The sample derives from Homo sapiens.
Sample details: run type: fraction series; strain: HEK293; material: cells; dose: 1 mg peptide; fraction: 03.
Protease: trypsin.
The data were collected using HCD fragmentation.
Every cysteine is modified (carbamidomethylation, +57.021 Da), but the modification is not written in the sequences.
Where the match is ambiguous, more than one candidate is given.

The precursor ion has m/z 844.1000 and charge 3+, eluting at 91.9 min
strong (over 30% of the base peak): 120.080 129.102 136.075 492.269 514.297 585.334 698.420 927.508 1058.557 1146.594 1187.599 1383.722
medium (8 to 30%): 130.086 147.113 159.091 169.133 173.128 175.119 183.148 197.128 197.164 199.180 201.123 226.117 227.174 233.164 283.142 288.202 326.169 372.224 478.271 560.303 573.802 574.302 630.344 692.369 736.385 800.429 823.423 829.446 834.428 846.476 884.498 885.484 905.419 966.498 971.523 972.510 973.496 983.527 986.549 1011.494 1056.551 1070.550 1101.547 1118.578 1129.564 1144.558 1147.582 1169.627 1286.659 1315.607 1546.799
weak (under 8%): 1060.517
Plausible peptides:
1) KIETFLNHYPVESSWIAPELR with an M+1 precursor (0.90)
Modifications: none
Formula: C118H177N29O33
Calculated monoisotopic mass: 2528.3064 Da
Order not fixed by the main ion series: K1-I2, E3-N7, P18-E19
Labelled peaks: 175.119 is y1 +R; 288.202 is y2 +L; 514.297 is y4 +PE; 585.334 is y5 +A; 698.420 is y6 +I; 884.498 is y7 +W; 971.523 is y8 +S; 1058.557 is y9 +S; 1187.599 is y10 +E; 1286.659 is y11 +V; 1383.722 is y12 +P; 692.369 is y12²⁺; 1546.799 is y13 +Y; 1144.558 is y19²⁺; 846.476 is b7; 983.527 is b8 +H; 492.269 is b8²⁺; 1146.594 is b9 +Y; 573.802 is b9²⁺; 736.385 is b12²⁺ +PVE; 823.423 is b14²⁺ +SS; 829.446 is b7-NH3; 966.498 is b8-NH3; 1129.564 is b9-NH3; 169.133 is PV-CO internal; 197.128 is PV internal; 326.169 is PVE internal; 120.080 is imm(F); 136.075 is imm(Y); 159.091 is imm(W); 574.302 is b9²⁺ iso1